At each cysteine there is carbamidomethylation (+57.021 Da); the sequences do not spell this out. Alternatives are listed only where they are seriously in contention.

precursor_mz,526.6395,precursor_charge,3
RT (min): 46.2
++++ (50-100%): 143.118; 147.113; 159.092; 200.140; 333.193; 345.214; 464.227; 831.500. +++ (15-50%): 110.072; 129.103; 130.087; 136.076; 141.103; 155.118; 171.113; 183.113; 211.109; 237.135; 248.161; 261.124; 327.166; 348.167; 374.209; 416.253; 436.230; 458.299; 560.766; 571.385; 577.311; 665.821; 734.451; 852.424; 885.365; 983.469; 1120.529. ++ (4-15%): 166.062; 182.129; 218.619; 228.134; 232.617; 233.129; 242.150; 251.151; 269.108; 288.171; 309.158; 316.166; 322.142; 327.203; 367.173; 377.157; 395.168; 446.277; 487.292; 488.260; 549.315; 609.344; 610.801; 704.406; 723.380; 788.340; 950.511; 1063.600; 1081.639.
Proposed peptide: GIPTQHIPYLLPTK
Posterior probability: 0.99
Could also be: none found
Theoretical neutral mass: 1576.8977 Da
Intensity explained: 52%
Bonds covered: 9 of 13
Precursor neutral mass: 1576.897 Da
Stretches of unproven order: G1-I2, P3-Q5, H6-I7
What each peak is: 110.072 (immonium H), 129.103 (y1-H2O), 130.087 (y1-NH3), 136.076 (immonium Y), 143.118 (a2), 147.113 (y1), 171.113 (b2), 248.161 (y2), 309.158 (b6-NH3^2), 327.166 (PTQ internal), 327.203 (y3-H2O), 345.214 (y3), 367.173 (TQH internal), 374.209 (b7^2), 416.253 (y7^2), 458.299 (y4), 464.227 (PTQH internal), 487.292 (IPYL internal), 571.385 (y5), 577.311 (PTQHI internal), 704.406 (y12^2), 734.451 (y6), 831.500 (y7), 1081.639 (y9)
Likely also present: NLQVHMENYLWK (3+), giving 228.134 (b2), 333.193 (y2), 446.277 (y3), 609.344 (y4), 723.380 (y5), 852.424 (y6), 983.469 (y7), 1120.529 (y8)

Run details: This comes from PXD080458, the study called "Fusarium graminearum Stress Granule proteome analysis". Species: Fusarium graminearum. The sample: extract: stress granule-enriched fraction. The protease here was trypsin. Spectra were acquired on Q Exactive.